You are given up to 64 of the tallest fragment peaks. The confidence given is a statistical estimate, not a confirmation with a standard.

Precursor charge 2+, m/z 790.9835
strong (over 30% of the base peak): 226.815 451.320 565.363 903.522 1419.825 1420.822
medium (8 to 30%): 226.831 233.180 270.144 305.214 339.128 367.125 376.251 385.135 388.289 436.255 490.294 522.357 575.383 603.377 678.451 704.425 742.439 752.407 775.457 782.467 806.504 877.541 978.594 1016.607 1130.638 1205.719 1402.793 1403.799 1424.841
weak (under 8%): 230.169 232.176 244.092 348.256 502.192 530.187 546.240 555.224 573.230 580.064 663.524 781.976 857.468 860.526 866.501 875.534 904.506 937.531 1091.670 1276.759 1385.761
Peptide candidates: {"(tmtpro)-ANLTAQINK(tmtpro)": 0.99}
Mods: a TMTpro tag on the N-terminus and a TMTpro tag on K9 | Formula: C57[13C]14H123N15[15N]4O20 | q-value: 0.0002
Peak assignments:
451.320 y_1
565.363 y_2
678.451 y_3
806.504 y_4
877.541 y_5
978.594 y_6
1091.670 y_7
1205.719 y_8
376.251 b_1
490.294 b_2
603.377 b_3
704.425 b_4
775.457 b_5
903.522 b_6
1016.607 b_7
1130.638 b_8
348.256 a_1
575.383 a_3
781.976 p-H2O²⁺
782.467 p-NH3²⁺
305.214 whole tag

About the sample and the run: Enzymatic digestion was performed using trypsin. Source instrument: Orbitrap Fusion Lumos.